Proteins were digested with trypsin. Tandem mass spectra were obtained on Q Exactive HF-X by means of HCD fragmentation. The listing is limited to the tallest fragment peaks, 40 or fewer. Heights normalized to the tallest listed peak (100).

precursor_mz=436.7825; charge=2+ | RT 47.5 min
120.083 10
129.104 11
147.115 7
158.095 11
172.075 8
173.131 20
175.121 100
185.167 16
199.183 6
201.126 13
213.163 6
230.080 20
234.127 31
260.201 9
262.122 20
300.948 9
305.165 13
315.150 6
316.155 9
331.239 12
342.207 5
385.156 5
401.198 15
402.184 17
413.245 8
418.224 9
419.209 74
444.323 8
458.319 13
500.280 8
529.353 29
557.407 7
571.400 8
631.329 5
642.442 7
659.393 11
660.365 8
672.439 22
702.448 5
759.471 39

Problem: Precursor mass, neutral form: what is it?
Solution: Using (m/z − 1.00728) × 2, the mass is 871.550 Da.

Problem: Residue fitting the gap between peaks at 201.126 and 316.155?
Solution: The gap equals 115.029 and corresponds to aspartate (D), which has a residue mass of 115.027.

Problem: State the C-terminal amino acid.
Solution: K, that is, lysine.

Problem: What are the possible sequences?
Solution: LSDIIALK
ID confidence: 99%

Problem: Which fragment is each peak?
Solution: 129.104 [y1-H2O], 147.115 [y1], 173.131 [a2], 201.126 [b2], 260.201 [y2], 316.155 [b3], 331.239 [y3], 342.207 [int(DII)], 413.245 [int(DIIA)], 444.323 [y4], 557.407 [y5], 672.439 [y6], 759.471 [y7]